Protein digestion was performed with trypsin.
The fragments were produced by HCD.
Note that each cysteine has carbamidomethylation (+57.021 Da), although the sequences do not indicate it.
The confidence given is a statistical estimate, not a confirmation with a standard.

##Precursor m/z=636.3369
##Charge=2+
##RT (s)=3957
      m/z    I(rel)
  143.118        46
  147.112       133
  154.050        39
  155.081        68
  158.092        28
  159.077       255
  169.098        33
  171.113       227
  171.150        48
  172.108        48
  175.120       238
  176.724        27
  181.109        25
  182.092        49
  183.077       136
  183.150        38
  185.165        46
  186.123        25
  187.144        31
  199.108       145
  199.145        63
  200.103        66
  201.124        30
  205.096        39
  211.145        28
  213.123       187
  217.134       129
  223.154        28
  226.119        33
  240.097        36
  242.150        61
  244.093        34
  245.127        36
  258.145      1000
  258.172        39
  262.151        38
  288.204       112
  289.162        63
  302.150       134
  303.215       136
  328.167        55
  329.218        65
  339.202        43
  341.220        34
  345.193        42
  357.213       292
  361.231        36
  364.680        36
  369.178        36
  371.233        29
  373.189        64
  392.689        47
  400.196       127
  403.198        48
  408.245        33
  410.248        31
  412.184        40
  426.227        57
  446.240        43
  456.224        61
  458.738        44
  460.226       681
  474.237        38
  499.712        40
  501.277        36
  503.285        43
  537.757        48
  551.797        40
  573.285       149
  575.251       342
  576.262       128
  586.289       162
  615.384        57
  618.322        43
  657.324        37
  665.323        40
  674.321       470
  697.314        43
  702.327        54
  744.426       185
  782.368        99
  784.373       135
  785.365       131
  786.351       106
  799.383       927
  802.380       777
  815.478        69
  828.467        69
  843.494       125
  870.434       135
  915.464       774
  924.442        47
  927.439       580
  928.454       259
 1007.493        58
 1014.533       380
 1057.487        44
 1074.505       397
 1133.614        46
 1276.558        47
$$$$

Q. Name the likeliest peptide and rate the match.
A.
1. SAVVIQVDGNNR, probability 0.99

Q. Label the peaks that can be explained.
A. 143.118 = internal-AV-CO; 158.092 = y1-NH3; 159.077 = b2; 171.113 = internal-AV; 171.150 = internal-VV-CO; 175.120 = y1; 199.145 = internal-VV; 242.150 = internal-IQ; 258.145 = b3; 289.162 = y2; 329.218 = a4; 339.202 = b4-H2O; 341.220 = internal-VIQ; 357.213 = b4; 392.689 = y7-H2O(2+); 460.226 = y4; 575.251 = y5; 674.321 = y6; 784.373 = y7-H2O; 802.380 = y7; 915.464 = y8; 1014.533 = y9
Further peaks fit a co-eluting peptide: TPFGAPEFHNR, charge 2, m/z 636.81; its peaks: 199.108 = b2; 403.198 = b4; 474.237 = b5; 573.285 = y4; 702.327 = y5; 799.383 = y6; 927.439 = y8; 1074.505 = y9